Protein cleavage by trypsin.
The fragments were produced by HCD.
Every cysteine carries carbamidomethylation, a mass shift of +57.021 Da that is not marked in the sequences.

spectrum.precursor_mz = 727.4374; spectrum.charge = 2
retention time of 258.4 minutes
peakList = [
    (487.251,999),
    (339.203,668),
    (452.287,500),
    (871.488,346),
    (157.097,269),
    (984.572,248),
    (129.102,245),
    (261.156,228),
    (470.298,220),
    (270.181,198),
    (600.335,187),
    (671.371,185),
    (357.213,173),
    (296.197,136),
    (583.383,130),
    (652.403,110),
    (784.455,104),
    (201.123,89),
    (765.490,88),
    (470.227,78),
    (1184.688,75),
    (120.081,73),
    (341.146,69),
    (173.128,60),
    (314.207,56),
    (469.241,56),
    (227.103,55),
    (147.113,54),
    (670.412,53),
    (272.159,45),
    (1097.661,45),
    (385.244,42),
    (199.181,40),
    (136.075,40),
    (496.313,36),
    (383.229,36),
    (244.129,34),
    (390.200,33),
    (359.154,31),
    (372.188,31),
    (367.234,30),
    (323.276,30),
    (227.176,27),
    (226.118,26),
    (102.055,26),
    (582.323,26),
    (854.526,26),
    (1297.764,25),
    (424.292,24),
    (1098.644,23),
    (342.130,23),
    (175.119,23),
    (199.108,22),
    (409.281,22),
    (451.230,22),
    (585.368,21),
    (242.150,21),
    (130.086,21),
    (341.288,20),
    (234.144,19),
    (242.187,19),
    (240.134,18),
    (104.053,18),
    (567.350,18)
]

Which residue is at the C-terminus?
K, that is, lysine.

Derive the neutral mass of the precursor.
The expression (m/z − 1.00728) × 2 evaluates to 1452.860 Da.

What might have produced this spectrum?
{"(+43.01)-LLSLISIALPENK": "99%"}

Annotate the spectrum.
immonium E 102.055; a1 129.102; y1-NH3 130.086; y1 147.113; b1 157.097; internal LS-CO 173.128; internal PE-CO 199.108; internal LI-CO 199.181; internal LS 201.123; internal PE 227.103; internal LI 227.176; a2 242.187; y2-NH3 244.129; y2 261.156; b2 270.181; internal SIA 272.159; internal LSL-H2O 296.197; internal LSL 314.207; b3-H2O 339.203; internal PEN 341.146; b3 357.213; y3-H2O 372.188; internal ISIA 385.244; y3 390.200; b4-H2O 452.287; y4-H2O 469.241; y4-NH3 470.227; b4 470.298; y4 487.251; y5-H2O 582.323; b5 583.383; y5 600.335; b6-H2O 652.403; b6 670.412; y6 671.371; b7-H2O 765.490; y7 784.455; y8 871.488; y9 984.572; y10 1097.661; y11 1184.688; y12 1297.764

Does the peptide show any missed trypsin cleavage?
Count: 0.

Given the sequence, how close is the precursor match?
Computed m/z 727.4349, giving +3.5 ppm error.

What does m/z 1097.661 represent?
m/z 1097.661 is identified as y10, representing the last 10 residues (LISIALPENK), charge 1+.